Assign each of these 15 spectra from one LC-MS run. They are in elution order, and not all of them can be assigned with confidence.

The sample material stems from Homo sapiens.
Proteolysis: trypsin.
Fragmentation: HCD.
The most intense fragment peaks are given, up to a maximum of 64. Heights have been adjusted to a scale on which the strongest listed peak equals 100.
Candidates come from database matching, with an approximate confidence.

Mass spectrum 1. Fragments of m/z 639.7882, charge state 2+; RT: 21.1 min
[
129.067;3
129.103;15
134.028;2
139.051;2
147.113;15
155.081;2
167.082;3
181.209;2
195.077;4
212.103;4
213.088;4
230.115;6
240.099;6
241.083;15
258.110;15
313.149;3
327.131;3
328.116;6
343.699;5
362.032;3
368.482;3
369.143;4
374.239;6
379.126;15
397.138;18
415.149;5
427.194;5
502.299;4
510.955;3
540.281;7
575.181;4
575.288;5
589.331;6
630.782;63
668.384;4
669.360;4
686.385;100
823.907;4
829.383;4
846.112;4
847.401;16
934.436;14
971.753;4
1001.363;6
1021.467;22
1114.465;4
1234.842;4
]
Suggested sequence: QESSC(cam)PSQ(deam)NLK [fairly high, 90%]
Interpreted peaks:
m/z 147.113: y1
m/z 374.239: y3
m/z 847.401: y7
m/z 934.436: y8
m/z 1021.467: y9
m/z 258.110: b2
m/z 129.103: y1-H2O
m/z 669.360: y6-H2O
m/z 829.383: y7-H2O
m/z 240.099: b2-H2O
m/z 241.083: b2-NH3
m/z 327.131: b3-H2O
m/z 328.116: b3-NH3
m/z 415.149: b4-NH3
m/z 575.181: b5-NH3
m/z 1001.363: b9-H2O
m/z 230.115: a2
m/z 630.782: precursor-H2O^2

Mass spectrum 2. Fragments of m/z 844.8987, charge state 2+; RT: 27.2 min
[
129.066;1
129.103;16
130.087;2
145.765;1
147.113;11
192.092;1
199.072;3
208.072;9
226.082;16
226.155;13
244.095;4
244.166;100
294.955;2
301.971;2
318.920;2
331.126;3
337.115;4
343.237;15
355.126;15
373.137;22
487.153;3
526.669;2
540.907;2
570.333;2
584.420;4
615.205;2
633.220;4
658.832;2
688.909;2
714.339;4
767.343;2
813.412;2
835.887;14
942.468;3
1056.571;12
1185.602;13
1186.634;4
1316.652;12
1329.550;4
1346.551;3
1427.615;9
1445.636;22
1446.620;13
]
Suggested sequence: (ac)-NSEMENENDKIVPK [high, 99%]
Interpreted peaks:
m/z 147.113: y1
m/z 244.166: y2
m/z 343.237: y3
m/z 584.420: y5
m/z 1056.571: y9
m/z 1185.602: y10
m/z 1316.652: y11
m/z 658.832: y11^2
m/z 244.095: b2
m/z 373.137: b3
m/z 633.220: b5
m/z 1346.551: b11
m/z 1445.636: b12
m/z 129.103: y1-H2O
m/z 130.087: y1-NH3
m/z 226.155: y2-H2O
m/z 714.339: y12-H2O^2
m/z 226.082: b2-H2O
m/z 355.126: b3-H2O
m/z 487.153: b4-NH3
m/z 615.205: b5-H2O
m/z 1329.550: b11-NH3
m/z 1427.615: b12-H2O
m/z 129.066: a1
m/z 835.887: precursor-H2O^2

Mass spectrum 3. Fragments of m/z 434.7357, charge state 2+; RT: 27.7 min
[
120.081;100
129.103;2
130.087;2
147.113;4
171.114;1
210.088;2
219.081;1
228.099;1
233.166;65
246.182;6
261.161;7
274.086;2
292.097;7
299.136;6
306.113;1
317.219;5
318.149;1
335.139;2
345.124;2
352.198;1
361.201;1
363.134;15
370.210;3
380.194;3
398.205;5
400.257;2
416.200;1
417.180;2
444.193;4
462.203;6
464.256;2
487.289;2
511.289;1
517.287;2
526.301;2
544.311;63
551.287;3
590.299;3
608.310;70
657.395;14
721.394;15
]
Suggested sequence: FLGSM(ox)AVK [high, 99%]
Interpreted peaks:
m/z 147.113: y1
m/z 246.182: y2
m/z 317.219: y3
m/z 464.256: y4
m/z 551.287: y5
m/z 608.310: y6
m/z 721.394: y7
m/z 361.201: y7^2
m/z 261.161: b2
m/z 129.103: y1-H2O
m/z 130.087: y1-NH3
m/z 400.257: y4-CH4SO
m/z 487.289: y5-CH4SO
m/z 544.311: y6-CH4SO
m/z 590.299: y6-H2O
m/z 657.395: y7-CH4SO
m/z 352.198: y7-H2O^2
m/z 233.166: a2
m/z 171.114: int LG
m/z 219.081: int M(ox)A
m/z 274.086: int GSM(ox)-H2O
m/z 292.097: int GSM(ox)
m/z 306.113: int SM(ox)A
m/z 318.149: int M(ox)AV
m/z 363.134: int GSM(ox)A
m/z 120.081: imm(F)

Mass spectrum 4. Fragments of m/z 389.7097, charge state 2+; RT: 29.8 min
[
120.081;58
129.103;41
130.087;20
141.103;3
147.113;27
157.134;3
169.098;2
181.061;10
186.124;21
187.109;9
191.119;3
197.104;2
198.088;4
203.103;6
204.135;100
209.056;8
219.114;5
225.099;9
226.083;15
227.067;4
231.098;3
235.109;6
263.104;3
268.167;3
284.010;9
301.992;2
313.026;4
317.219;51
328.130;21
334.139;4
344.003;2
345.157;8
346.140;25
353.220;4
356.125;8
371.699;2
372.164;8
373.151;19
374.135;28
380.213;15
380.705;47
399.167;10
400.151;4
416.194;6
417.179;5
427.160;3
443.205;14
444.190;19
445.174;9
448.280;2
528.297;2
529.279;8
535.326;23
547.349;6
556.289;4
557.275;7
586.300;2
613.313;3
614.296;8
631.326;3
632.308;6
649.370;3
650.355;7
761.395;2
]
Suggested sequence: QN(deam)FALGK [fairly high, 90%]; or Q(deam)NFALGK [very low, 5%]
Interpreted peaks under the best match:
m/z 147.113: y1
m/z 204.135: y2
m/z 317.219: y3
m/z 535.326: y5
m/z 268.167: y5^2
m/z 650.355: y6
m/z 632.308: b6
m/z 129.103: y1-H2O
m/z 130.087: y1-NH3
m/z 186.124: y2-H2O
m/z 187.109: y2-NH3
m/z 226.083: b2-H2O
m/z 227.067: b2-NH3
m/z 373.151: b3-H2O
m/z 374.135: b3-NH3
m/z 444.190: b4-H2O
m/z 445.174: b4-NH3
m/z 557.275: b5-H2O
m/z 614.296: b6-H2O
m/z 380.705: precursor-H2O^2
m/z 191.119: int FA-CO
m/z 219.114: int FA
m/z 235.109: int N(deam)F-CO
m/z 263.104: int N(deam)F
m/z 334.139: int N(deam)FA
m/z 120.081: imm(F)

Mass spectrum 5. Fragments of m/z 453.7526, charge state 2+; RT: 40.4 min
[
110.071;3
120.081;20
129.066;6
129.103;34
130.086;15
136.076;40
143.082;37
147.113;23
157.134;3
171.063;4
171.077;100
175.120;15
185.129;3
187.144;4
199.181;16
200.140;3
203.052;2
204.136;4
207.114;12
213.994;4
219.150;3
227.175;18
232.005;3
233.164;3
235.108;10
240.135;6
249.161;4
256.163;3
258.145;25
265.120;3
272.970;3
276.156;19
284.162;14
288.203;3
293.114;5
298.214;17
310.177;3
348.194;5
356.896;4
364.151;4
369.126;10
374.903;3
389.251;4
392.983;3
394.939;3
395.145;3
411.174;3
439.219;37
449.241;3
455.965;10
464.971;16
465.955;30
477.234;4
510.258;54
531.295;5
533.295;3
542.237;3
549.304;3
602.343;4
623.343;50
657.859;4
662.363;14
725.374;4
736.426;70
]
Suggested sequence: (ac)-QLLAYEK [high, 99%]
Interpreted peaks:
m/z 147.113: y1
m/z 276.156: y2
m/z 439.219: y3
m/z 510.258: y4
m/z 623.343: y5
m/z 736.426: y6
m/z 171.077: b1
m/z 284.162: b2
m/z 129.103: y1-H2O
m/z 130.086: y1-NH3
m/z 258.145: y2-H2O
m/z 143.082: a1
m/z 157.134: int LA-CO
m/z 185.129: int LA
m/z 199.181: int LL-CO
m/z 207.114: int AY-CO
m/z 227.175: int LL
m/z 235.108: int AY
m/z 265.120: int YE-CO
m/z 293.114: int YE
m/z 298.214: int LLA
m/z 348.194: int LAY
m/z 364.151: int AYE
m/z 477.234: int LAYE
m/z 136.076: imm(Y)

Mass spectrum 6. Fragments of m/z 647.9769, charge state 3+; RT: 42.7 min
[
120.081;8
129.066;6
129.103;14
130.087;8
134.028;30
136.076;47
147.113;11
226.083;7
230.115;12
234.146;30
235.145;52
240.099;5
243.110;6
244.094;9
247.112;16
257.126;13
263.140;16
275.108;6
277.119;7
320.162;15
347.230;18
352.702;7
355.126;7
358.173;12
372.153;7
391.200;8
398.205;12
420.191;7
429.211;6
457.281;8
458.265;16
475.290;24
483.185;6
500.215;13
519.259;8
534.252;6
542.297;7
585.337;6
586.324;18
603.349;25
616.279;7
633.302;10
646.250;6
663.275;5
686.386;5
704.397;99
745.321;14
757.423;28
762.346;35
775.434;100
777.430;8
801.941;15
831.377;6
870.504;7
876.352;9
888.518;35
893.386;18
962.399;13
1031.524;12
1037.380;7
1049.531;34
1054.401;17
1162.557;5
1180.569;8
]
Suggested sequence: VYGAQNEMC(cam)LATQQLSK via the M+1 peak [medium, 80%]; or VYGAQN(deam)EMC(cam)LATQQLSK [very low, 10%]
Interpreted peaks under the best match:
m/z 147.113: y1
m/z 234.146: y2
m/z 347.230: y3
m/z 475.290: y4
m/z 603.349: y5
m/z 704.397: y6
m/z 352.702: y6^2
m/z 775.434: y7
m/z 888.518: y8
m/z 263.140: b2
m/z 320.162: b3
m/z 391.200: b4
m/z 519.259: b5
m/z 633.302: b6
m/z 762.346: b7
m/z 893.386: b8
m/z 129.103: y1-H2O
m/z 130.087: y1-NH3
m/z 457.281: y4-H2O
m/z 458.265: y4-NH3
m/z 585.337: y5-H2O
m/z 586.324: y5-NH3
m/z 686.386: y6-H2O
m/z 757.423: y7-H2O
m/z 870.504: y8-H2O
m/z 1031.524: y9-NH3
m/z 1162.557: y10-NH3
m/z 616.279: b6-NH3
m/z 745.321: b7-NH3
m/z 876.352: b8-NH3
m/z 235.145: a2
m/z 129.066: int GA
m/z 226.083: int NE-H2O
m/z 230.115: int TQ
m/z 243.110: int QN
m/z 244.094: int NE
m/z 257.126: int QQ
m/z 358.173: int TQQ
m/z 372.153: int QNE
m/z 420.191: int YGAQ
m/z 429.211: int ATQQ
m/z 136.076: imm(Y)

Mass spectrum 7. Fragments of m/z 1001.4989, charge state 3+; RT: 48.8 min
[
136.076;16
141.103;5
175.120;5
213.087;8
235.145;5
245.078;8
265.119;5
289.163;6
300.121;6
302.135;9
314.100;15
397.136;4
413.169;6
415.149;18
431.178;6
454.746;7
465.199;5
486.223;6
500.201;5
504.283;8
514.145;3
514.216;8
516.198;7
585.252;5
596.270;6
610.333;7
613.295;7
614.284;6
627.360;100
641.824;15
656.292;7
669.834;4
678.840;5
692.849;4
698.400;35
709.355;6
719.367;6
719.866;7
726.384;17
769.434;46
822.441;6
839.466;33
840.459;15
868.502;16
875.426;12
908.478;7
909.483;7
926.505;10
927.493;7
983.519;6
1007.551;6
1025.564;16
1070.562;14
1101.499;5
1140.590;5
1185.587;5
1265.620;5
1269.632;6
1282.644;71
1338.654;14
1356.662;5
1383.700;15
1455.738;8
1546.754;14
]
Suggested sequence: (ac)-VSQQELLSVDESVYTPDSDVAAPQINR [high, 99%]
Interpreted peaks:
m/z 175.120: y1
m/z 289.163: y2
m/z 627.360: y5
m/z 698.400: y6
m/z 769.434: y7
m/z 868.502: y8
m/z 1070.562: y10
m/z 1185.587: y11
m/z 1282.644: y12
m/z 641.824: y12^2
m/z 1383.700: y13
m/z 1546.754: y14
m/z 614.284: b5
m/z 610.333: y5-NH3
m/z 1265.620: y12-NH3
m/z 596.270: b5-H2O
m/z 709.355: b6-H2O
m/z 822.441: b7-H2O
m/z 213.087: int PD
m/z 245.078: int DE
m/z 265.119: int YT
m/z 300.121: int PDS
m/z 302.135: int SVD
m/z 415.149: int PDSD
m/z 431.178: int SVDE
m/z 514.216: int PDSDV
m/z 585.252: int PDSDVA
m/z 136.076: imm(Y)

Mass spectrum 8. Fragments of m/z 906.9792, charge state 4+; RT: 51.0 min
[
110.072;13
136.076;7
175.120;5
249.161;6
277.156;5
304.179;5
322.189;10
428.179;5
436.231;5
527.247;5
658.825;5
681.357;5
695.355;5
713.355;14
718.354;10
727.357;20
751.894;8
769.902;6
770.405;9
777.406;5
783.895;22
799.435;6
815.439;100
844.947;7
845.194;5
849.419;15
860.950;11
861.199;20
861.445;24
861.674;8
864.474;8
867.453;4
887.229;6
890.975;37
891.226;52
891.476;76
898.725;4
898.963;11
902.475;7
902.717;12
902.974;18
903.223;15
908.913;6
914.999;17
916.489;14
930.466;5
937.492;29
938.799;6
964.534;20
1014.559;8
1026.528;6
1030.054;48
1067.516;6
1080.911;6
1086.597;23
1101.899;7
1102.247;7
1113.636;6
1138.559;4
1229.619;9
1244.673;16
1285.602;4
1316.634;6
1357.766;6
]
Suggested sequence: AIHNIFRM(ox)TESHLMVTSQSLRLIDPQTQVSR [fairly high, 90%]
Interpreted peaks:
m/z 175.120: y1
m/z 815.439: y7
m/z 930.466: y8
m/z 864.474: y15^2
m/z 914.999: y16^2
m/z 964.534: y17^2
m/z 1030.054: y18^2
m/z 1086.597: y19^2
m/z 799.435: y21^3
m/z 1101.899: y28^3
m/z 860.950: y29^4
m/z 322.189: b3
m/z 436.231: b4
m/z 1229.619: b10
m/z 1316.634: b11
m/z 658.825: b11^2
m/z 727.357: b12^2
m/z 783.895: b13^2
m/z 849.419: b14^2
m/z 898.963: b15^2
m/z 861.445: b22^3
m/z 937.492: b24^3
m/z 1026.528: y9-NH3
m/z 304.179: b3-H2O
m/z 718.354: b12-H2O^2
m/z 890.975: precursor-CH4SO^4
m/z 902.475: precursor-H2O^4
m/z 902.717: precursor-NH3^4
m/z 110.072: imm(H)
m/z 861.199: y29^4 isotope
m/z 891.226: precursor-CH4SO^4 isotope
m/z 891.476: precursor-CH4SO^4 2nd isotope
m/z 902.974: precursor-NH3^4 isotope
m/z 903.223: precursor-NH3^4 2nd isotope

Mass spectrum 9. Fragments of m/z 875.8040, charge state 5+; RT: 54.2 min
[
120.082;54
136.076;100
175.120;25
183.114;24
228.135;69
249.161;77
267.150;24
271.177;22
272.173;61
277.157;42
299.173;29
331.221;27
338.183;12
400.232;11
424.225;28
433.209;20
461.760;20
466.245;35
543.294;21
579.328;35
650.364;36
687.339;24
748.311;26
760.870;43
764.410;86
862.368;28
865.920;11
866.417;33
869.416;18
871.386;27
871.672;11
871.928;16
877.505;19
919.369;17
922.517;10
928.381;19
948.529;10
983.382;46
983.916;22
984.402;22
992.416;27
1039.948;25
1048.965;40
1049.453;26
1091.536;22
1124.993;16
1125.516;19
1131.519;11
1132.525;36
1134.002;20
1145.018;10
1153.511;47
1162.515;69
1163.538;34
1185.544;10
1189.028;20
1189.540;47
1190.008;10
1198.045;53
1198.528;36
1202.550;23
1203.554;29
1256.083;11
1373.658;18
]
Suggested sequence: VSGLYQRLESKC(cam)SMGFHAGWEQ(deam)PHWFYKPGQDTQYR [very low, 20%]; or VSGLYQRLESKC(cam)SMGFHAGWEQPHWFYKPGQ(deam)DTQYR [very low, 20%]; or VSGLYQRLESKC(cam)SMGFHAGWEQPHWFYKPGQDTQ(deam)YR [very low, 20%]; or something unlisted [low, 40%]
Interpreted peaks under the best match:
m/z 175.120: y1
m/z 338.183: y2
m/z 466.245: y3
m/z 1134.002: y17^2
m/z 1162.515: y18^2
m/z 1198.045: y19^2
m/z 1153.511: y28^3
m/z 1124.993: y17-H2O^2
m/z 1125.516: y17-NH3^2
m/z 1189.028: y19-H2O^2
m/z 1189.540: y19-NH3^2
m/z 1203.554: b21-H2O^2
m/z 120.082: imm(F)
m/z 136.076: imm(Y)

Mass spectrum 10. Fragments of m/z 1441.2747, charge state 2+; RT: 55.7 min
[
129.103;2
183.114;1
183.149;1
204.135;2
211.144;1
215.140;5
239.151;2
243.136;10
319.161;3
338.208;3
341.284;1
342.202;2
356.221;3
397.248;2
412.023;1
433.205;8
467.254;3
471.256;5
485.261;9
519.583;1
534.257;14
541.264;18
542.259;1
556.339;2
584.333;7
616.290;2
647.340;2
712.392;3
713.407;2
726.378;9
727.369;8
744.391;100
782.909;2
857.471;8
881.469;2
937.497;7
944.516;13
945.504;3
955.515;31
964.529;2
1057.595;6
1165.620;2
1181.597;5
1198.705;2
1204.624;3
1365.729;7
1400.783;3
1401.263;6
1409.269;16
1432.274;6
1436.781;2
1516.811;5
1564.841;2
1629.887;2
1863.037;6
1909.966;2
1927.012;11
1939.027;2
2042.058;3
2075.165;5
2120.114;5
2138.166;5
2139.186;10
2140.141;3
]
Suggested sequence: EIIEVQKDPEALAQLM(ox)LSIPLTNDGK [high, 99%]
Interpreted peaks:
m/z 204.135: y2
m/z 319.161: y3
m/z 433.205: y4
m/z 534.257: y5
m/z 647.340: y6
m/z 744.391: y7
m/z 857.471: y8
m/z 944.516: y9
m/z 1057.595: y10
m/z 1204.624: y11
m/z 1516.811: y14
m/z 1629.887: y15
m/z 1927.012: y18
m/z 2042.058: y19
m/z 243.136: b2
m/z 356.221: b3
m/z 485.261: b4
m/z 584.333: b5
m/z 712.392: b6
m/z 955.515: b8
m/z 1181.597: b10
m/z 1365.729: b12
m/z 1436.781: b13
m/z 1564.841: b14
m/z 782.909: b14^2
m/z 2138.166: b19
m/z 129.103: y1-H2O
m/z 726.378: y7-H2O
m/z 727.369: y7-NH3
m/z 1863.037: y18-CH4SO
m/z 1909.966: y18-NH3
m/z 338.208: b3-H2O
m/z 467.254: b4-H2O
m/z 937.497: b8-H2O
m/z 2120.114: b19-H2O
m/z 1165.620: b21-H2O^2
m/z 215.140: a2
m/z 556.339: a5
m/z 1409.269: precursor-CH4SO^2
m/z 1432.274: precursor-H2O^2
m/z 183.149: int IP-CO
m/z 211.144: int IP
m/z 342.202: int IEV
m/z 471.256: int VQKD
m/z 541.264: int PLTND
m/z 2139.186: b19 isotope

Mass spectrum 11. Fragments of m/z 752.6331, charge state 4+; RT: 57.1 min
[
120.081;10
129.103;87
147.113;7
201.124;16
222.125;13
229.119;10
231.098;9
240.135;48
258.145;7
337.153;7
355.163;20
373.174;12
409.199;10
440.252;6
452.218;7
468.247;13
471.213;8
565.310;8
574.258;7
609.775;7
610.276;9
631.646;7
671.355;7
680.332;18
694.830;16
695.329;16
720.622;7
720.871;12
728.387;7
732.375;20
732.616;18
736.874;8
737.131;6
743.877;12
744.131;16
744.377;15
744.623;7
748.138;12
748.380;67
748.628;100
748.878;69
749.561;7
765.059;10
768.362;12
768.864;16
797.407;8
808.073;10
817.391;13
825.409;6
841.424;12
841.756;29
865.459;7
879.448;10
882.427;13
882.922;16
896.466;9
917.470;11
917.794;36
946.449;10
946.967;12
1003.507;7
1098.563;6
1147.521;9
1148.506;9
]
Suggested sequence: EKDLTEVSTLKDLFGLASNEHDLSM(ox)AK [high, 99%]
Interpreted peaks:
m/z 147.113: y1
m/z 452.218: y4
m/z 565.310: y5
m/z 680.332: y6
m/z 817.391: y7
m/z 409.199: y7^2
m/z 1147.521: y10
m/z 574.258: y10^2
m/z 609.775: y11^2
m/z 694.830: y13^2
m/z 768.362: y14^2
m/z 882.427: y16^2
m/z 841.424: y23^3
m/z 917.470: y25^3
m/z 258.145: b2
m/z 373.174: b3
m/z 1003.507: b9
m/z 129.103: y1-H2O
m/z 201.124: y2-NH3
m/z 240.135: b2-H2O
m/z 355.163: b3-H2O
m/z 468.247: b4-H2O
m/z 797.407: b7-H2O
m/z 1098.563: b10-H2O
m/z 671.355: b12-H2O^2
m/z 728.387: b13-NH3^2
m/z 748.138: precursor-H2O^4
m/z 748.380: precursor-NH3^4
m/z 120.081: imm(F)
m/z 610.276: y11^2 isotope
m/z 695.329: y13^2 isotope
m/z 748.628: precursor-NH3^4 isotope
m/z 748.878: precursor-NH3^4 2nd isotope
m/z 768.864: y14^2 isotope
m/z 841.756: y23^3 isotope
m/z 882.922: y16^2 isotope

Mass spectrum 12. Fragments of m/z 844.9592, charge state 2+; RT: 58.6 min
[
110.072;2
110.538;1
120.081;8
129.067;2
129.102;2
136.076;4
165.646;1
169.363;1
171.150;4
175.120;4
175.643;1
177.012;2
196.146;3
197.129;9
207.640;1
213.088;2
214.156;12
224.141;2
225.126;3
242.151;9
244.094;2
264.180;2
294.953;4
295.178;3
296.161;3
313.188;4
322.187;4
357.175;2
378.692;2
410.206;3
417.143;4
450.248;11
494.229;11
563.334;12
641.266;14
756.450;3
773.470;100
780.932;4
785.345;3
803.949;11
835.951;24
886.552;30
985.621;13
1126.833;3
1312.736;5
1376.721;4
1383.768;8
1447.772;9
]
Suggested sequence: (carb)-Q(deam)LADTMVLPIIQFR [high, 99%]
Interpreted peaks:
m/z 175.120: y1
m/z 322.187: y2
m/z 450.248: y3
m/z 563.334: y4
m/z 773.470: y6
m/z 886.552: y7
m/z 985.621: y8
m/z 357.175: b3
m/z 756.450: y6-NH3
m/z 785.345: b7-H2O
m/z 835.951: precursor-H2O^2
m/z 214.156: int IQ-CO
m/z 242.151: int IQ
m/z 120.081: imm(F)

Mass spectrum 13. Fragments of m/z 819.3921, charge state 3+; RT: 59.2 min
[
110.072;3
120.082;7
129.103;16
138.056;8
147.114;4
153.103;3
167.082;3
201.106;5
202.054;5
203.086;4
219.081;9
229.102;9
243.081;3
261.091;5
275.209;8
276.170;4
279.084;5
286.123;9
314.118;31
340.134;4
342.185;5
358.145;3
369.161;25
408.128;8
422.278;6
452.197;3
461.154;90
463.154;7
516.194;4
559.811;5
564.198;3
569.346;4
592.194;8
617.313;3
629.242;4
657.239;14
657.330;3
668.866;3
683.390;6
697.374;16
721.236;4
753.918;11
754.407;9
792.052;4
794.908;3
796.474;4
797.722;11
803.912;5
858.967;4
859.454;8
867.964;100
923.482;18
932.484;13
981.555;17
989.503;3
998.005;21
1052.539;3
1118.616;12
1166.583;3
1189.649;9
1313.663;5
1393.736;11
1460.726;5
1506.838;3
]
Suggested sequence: QMAMMEPMIGFAHGQINFFKK [fairly high, 90%]
Interpreted peaks:
m/z 147.114: y1
m/z 275.209: y2
m/z 422.278: y3
m/z 569.346: y4
m/z 683.390: y5
m/z 796.474: y6
m/z 981.555: y8
m/z 1118.616: y9
m/z 559.811: y9^2
m/z 1189.649: y10
m/z 668.866: y11^2
m/z 1393.736: y12
m/z 697.374: y12^2
m/z 1506.838: y13
m/z 753.918: y13^2
m/z 867.964: y15^2
m/z 932.484: y16^2
m/z 998.005: y17^2
m/z 129.103: y1-H2O
m/z 859.454: y15-NH3^2
m/z 923.482: y16-H2O^2
m/z 243.081: b2-NH3
m/z 314.118: b3-NH3
m/z 201.106: int PM-CO
m/z 203.086: int MA
m/z 229.102: int PM
m/z 261.091: int ME
m/z 276.170: int FK
m/z 340.134: int MEP-H2O
m/z 342.185: int PMI
m/z 358.145: int MEP
m/z 617.313: int PMIGFA
m/z 110.072: imm(H)
m/z 120.082: imm(F)

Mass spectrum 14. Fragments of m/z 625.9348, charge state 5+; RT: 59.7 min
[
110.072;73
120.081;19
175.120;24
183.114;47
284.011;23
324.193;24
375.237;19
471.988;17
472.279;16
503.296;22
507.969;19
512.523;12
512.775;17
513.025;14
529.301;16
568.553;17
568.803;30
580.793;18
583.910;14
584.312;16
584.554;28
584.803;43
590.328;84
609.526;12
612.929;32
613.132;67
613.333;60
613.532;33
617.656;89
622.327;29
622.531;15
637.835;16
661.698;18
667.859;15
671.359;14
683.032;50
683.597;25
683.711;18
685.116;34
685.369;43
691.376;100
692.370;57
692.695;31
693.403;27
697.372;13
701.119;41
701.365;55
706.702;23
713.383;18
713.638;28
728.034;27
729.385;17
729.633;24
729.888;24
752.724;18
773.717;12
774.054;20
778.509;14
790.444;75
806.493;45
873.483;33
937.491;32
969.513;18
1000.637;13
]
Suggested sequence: QVLAARAIHNIFRMTESHLM(ox)VTSQSLR [fairly high, 85%]; or QVLAARAIHNIFRM(ox)TESHLMVTSQSLR [very low, 5%]
Interpreted peaks under the best match:
m/z 175.120: y1
m/z 375.237: y3
m/z 503.296: y4
m/z 590.328: y5
m/z 691.376: y6
m/z 790.444: y7
m/z 937.491: y8
m/z 637.835: y11^2
m/z 873.483: y8-CH4SO
m/z 324.193: b3-NH3
m/z 693.403: b7-NH3
m/z 806.493: b8-NH3
m/z 472.279: b9-NH3^2
m/z 529.301: b10-NH3^2
m/z 622.531: precursor-NH3^5
m/z 110.072: imm(H)
m/z 120.081: imm(F)

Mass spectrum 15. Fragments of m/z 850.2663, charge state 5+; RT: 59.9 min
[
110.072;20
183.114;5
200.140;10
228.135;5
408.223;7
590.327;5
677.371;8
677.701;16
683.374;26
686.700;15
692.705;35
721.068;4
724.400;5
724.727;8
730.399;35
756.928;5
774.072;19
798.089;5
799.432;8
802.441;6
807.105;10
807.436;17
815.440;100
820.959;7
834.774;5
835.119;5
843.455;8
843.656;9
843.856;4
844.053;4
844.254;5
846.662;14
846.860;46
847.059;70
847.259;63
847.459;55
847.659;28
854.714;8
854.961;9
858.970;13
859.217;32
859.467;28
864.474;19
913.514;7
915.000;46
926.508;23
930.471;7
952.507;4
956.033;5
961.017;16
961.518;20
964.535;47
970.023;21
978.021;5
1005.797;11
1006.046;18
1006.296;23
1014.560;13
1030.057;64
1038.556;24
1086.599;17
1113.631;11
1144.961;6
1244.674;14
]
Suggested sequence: QVLAARAIHNIFRMTESHLMVTSQSLRLIDPQTQVSR [fairly high, 90%]
Interpreted peaks:
m/z 590.327: y5
m/z 815.440: y7
m/z 408.223: y7^2
m/z 930.471: y8
m/z 756.928: y13^2
m/z 820.959: y14^2
m/z 864.474: y15^2
m/z 915.000: y16^2
m/z 964.535: y17^2
m/z 1030.057: y18^2
m/z 1086.599: y19^2
m/z 799.432: y21^3
m/z 228.135: b2
m/z 926.508: b16^2
m/z 970.023: b17^2
m/z 1038.556: b18^2
m/z 692.705: b18^3
m/z 730.399: b19^3
m/z 807.105: b21^3
m/z 1144.961: b30^3
m/z 961.017: b17-H2O^2
m/z 961.518: b17-NH3^2
m/z 200.140: a2
m/z 846.662: precursor-H2O^5
m/z 846.860: precursor-NH3^5
m/z 110.072: imm(H)
m/z 807.436: b21^3 isotope
m/z 847.059: precursor-NH3^5 isotope
m/z 847.259: precursor-NH3^5 2nd isotope
m/z 847.459: precursor-NH3^5 3rd isotope